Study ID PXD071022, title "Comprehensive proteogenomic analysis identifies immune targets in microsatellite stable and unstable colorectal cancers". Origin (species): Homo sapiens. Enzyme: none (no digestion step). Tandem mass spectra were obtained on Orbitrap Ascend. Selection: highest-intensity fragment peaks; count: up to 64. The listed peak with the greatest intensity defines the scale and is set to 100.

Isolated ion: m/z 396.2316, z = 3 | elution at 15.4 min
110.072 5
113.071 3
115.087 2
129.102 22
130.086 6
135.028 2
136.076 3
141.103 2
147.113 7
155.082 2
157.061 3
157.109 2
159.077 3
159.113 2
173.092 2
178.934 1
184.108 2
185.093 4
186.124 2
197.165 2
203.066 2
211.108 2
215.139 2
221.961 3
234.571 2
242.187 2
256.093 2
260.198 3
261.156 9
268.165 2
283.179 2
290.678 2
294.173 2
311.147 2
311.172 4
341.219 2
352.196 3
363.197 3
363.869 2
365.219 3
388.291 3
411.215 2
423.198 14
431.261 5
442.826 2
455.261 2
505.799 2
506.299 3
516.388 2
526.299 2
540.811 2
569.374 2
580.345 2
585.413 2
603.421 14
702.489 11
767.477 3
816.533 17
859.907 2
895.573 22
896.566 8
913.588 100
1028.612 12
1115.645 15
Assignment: ASDPNVSKKLK, probability 99%
Calculated monoisotopic mass: 1185.6717 Da
Bonds covered: 10 of 10
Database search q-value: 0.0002
Protein: FERM domain-containing protein 4A (FRMD4A, Q9P2Q2)
Protein's organism: Homo sapiens
Precursor neutral mass: 1185.673 Da
Residues whose order the peaks leave open: none
Peak assignments:
* 129.102 = y1-H2O
* 130.086 = y1-NH3
* 147.113 = y1
* 159.077 = b2
* 203.066 = int. SD
* 242.187 = y2-H2O
* 256.093 = b3-H2O
* 260.198 = y2
* 311.172 = int. PNV
* 388.291 = y3
* 506.299 = y9-NH3++
* 516.388 = y4
* 526.299 = int. PNVSK
* 585.413 = y5-H2O
* 603.421 = y5
* 702.489 = y6
* 816.533 = y7
* 895.573 = y8-H2O
* 896.566 = y8-NH3
* 913.588 = y8
* 1028.612 = y9
* 1115.645 = y10